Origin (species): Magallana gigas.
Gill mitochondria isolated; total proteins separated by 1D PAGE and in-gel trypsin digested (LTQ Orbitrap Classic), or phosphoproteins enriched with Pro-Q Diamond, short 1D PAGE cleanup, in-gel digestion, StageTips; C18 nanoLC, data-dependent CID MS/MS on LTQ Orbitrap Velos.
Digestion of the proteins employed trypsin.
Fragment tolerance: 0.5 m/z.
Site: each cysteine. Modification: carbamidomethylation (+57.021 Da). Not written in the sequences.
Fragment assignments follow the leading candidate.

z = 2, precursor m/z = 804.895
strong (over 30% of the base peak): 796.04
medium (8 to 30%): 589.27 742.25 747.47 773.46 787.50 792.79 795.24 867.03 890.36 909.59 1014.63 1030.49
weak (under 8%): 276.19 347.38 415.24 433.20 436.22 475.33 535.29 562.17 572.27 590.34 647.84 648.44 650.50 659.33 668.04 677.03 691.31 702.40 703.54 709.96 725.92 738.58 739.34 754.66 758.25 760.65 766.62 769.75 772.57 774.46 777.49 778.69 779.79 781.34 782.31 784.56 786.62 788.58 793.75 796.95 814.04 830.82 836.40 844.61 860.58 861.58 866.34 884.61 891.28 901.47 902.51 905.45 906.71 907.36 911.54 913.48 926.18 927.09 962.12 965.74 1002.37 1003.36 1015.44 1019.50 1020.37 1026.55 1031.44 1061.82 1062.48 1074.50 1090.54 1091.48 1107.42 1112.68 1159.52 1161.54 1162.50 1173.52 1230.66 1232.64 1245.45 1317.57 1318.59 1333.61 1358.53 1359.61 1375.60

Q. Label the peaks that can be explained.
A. {"475.33": "y4+", "589.27": "y5+", "702.40": "y6+", "773.46": "y7+", "901.47": "y8+", "1030.49": "y9+", "1159.52": "y10+", "1230.66": "y11+", "1317.57": "y12+", "907.36": "b8+", "1020.37": "b9+", "1375.60": "b12+", "572.27": "y5-NH3+", "433.20": "b4-NH3+", "562.17": "b5-NH3+", "691.31": "b6-NH3+", "890.36": "b8-NH3+", "1002.37": "b9-H2O+", "1003.36": "b9-NH3+", "1245.45": "b11-NH3+", "1358.53": "b12-NH3+", "796.04": "p-H2O++", "590.34": "y5+ 13C", "703.54": "y6+ 13C", "774.46": "y7+ 13C", "891.28": "b8-NH3+ 13C", "902.51": "y8+ 13C", "1031.44": "y9+ 13C", "1318.59": "y12+ 13C", "1359.61": "b12-NH3+ 13C"}

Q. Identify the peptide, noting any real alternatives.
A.
* QYSAEEQALNQISK, probability 99%

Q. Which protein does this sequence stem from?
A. Leucine-rich repeat flightless-interacting protein 2 (A0A8W8M3P2), residues 14 to 27; the same sequence is also encoded elsewhere (other genes: 2).

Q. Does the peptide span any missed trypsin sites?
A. No, none.